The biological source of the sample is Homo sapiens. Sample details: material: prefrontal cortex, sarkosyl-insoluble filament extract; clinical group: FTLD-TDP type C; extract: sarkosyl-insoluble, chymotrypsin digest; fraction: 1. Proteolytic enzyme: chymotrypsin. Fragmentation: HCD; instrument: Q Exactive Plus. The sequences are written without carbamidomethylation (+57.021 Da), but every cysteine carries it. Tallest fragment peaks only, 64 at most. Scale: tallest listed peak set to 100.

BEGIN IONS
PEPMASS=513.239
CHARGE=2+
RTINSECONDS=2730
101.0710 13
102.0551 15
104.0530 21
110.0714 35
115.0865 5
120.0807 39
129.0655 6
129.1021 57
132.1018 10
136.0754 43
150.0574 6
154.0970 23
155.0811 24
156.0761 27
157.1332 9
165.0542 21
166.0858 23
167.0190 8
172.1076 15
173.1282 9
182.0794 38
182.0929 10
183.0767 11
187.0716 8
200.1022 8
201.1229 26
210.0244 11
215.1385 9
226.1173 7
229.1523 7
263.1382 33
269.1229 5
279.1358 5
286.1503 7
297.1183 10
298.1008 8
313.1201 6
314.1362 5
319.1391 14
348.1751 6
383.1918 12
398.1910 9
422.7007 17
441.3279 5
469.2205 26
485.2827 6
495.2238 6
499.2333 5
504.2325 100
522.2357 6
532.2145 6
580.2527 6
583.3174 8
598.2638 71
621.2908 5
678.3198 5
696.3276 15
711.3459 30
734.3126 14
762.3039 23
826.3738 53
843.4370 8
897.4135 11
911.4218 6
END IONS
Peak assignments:
y1: 182.0794
y2: 313.1201
y3: 469.2205
y4: 598.2638
y5: 711.3459
y6: 826.3738
y7: 897.4135
b2: 200.1022
b7++: 422.7007
y4-H2O: 580.2527
b2-H2O: 182.0929
b2-NH3: 183.0767
b3-H2O: 297.1183
b3-NH3: 298.1008
b6-NH3: 696.3276
b6-H2O++: 348.1751
a1: 101.0710
a2: 172.1076
prec-H2O++: 504.2325
AD internal: 187.0716
ER internal: 286.1503
imm E: 102.0551
imm M: 104.0530
imm Y: 136.0754
Best hit: QADIERMY, confident
Explained intensity: 50%
Bond coverage: 7 of 7
Protein: Fatty acid CoA ligase Acsl3 (ACSL3, O95573)
Location: 710-717
Residues whose order the peaks leave open: none